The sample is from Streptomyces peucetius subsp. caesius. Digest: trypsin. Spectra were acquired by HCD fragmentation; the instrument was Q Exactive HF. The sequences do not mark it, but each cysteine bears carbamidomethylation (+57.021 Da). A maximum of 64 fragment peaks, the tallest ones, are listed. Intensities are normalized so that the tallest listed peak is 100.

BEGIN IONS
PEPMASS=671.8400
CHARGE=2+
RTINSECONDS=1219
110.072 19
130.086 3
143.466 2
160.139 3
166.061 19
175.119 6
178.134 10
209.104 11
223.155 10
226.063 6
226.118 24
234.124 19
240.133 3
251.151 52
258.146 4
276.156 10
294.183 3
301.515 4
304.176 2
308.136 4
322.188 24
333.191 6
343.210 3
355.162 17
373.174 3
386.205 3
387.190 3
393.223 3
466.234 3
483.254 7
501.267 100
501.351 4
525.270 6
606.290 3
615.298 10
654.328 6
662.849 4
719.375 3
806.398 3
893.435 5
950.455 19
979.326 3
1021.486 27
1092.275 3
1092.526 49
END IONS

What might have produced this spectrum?
LHAAGSSSLGEGTR, confident, 99%

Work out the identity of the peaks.
y1 = 175.119; y3 = 333.191; y7 = 719.375; y8 = 806.398; y9 = 893.435; y10 = 950.455; y11 = 1021.486; y12 = 1092.526; y13(2+) = 615.298; b2 = 251.151; b3 = 322.188; b4 = 393.223; b3-H2O = 304.176; a2 = 223.155; int HA = 209.104; int SLG-H2O = 240.133; int SLG = 258.146; int SLGE = 387.190; immonium H = 110.072

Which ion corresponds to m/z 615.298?
m/z 615.298 is labelled y13(2+), which refers to the last 13 residues (HAAGSSSLGEGTR), charge 2+.

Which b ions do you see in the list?
b2, b3 and b4.